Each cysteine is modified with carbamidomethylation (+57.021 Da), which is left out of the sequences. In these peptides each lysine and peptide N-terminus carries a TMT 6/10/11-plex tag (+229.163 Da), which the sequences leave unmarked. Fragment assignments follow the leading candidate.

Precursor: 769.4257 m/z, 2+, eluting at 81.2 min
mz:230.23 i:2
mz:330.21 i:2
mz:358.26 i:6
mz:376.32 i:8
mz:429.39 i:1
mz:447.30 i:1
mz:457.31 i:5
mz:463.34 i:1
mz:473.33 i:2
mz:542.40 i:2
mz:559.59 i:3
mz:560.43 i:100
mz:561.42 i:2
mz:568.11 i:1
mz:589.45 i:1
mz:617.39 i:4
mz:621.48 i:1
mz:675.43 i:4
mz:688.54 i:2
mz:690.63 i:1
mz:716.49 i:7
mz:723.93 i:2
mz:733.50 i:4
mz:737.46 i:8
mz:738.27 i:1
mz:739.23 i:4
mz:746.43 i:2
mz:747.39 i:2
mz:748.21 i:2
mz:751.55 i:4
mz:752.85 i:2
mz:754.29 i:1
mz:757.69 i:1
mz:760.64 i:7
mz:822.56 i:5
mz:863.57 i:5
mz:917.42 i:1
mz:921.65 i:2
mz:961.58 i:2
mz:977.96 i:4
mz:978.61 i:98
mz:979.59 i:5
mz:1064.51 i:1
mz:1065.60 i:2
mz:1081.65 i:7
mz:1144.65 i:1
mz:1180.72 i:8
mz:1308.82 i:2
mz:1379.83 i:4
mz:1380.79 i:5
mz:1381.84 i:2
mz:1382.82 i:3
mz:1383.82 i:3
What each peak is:
ion	m/z
b1	358.26
y1	376.32
a2	429.39
b2	457.31
y2	463.34
y3	560.43
y3 13C	561.42
a3	589.45
b3	617.39
y4	675.43
a4	688.54
b4	716.49
p-H2O++	760.64
y5	822.56
b5	863.57
y6	921.65
b6-NH3	961.58
b6	978.61
b6 13C	979.59
y7	1081.65
b8-H2O	1144.65
y8	1180.72
Ranking:
1. QVCVFDPSK (confidence 99%)
Modifications: only the fixed ones | Precursor error: -0.5 ppm | Backbone bonds with an ion: 8 of 8 | From protein: Kelch-like protein 15 (KLHL15, Q96M94) | Protein's organism: Homo sapiens | Observed mass: 1536.837 Da | Order not fixed by the main ion series: none

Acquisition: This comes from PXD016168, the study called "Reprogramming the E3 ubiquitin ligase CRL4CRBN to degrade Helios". Material from Homo sapiens was analysed. The digest was prepared with trypsin. The fragmentation method was CID, and the measurements were made on Orbitrap Fusion Lumos. Fragment masses are of low resolution, good to about 0.5 m/z.